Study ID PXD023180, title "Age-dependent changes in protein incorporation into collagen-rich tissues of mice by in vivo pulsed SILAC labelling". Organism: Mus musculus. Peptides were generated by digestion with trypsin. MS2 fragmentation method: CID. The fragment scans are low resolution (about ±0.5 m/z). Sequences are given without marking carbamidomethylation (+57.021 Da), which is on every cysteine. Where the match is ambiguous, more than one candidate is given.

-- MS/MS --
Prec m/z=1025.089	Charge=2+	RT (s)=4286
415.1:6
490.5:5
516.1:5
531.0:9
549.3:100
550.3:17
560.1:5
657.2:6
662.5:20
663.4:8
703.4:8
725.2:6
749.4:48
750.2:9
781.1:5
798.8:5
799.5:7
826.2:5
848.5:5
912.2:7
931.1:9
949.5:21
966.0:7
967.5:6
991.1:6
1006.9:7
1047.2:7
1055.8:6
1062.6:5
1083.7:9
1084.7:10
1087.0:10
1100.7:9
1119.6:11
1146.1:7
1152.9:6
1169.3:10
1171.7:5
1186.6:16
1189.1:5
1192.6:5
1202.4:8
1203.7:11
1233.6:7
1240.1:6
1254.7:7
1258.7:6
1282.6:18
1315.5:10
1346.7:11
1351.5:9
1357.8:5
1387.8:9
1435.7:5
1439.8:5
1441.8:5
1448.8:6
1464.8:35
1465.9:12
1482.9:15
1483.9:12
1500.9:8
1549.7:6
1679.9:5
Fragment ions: 549.3 = y5, 550.3 = y5 M+1, 662.5 = y6, 663.4 = y6 M+1, 703.4 = b7, 749.4 = y7, 750.2 = y7 M+1, 799.5 = b8-NH3, 848.5 = y8, 949.5 = y9, 1062.6 = y10, 1083.7 = b11-NH3, 1100.7 = b11, 1119.6 = y11, 1233.6 = y12, 1282.6 = b13-H2O, 1346.7 = y13, 1387.8 = b14, 1441.8 = y14-H2O, 1482.9 = b15-H2O, 1483.9 = b15-H2O M+1, 1500.9 = b15, 1679.9 = y16
Putative IDs:
  ALNAGYILNGLTVSIPGLEK[Label:13C(6)] (99%)
Modifications: a heavy SILAC label on K20 | Formula: C87[13C]6H155N23O28 | Calculated monoisotopic mass: 2048.1613 Da | Share of listed intensity explained: 54% | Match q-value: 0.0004 | Neutral mass: 2048.163 Da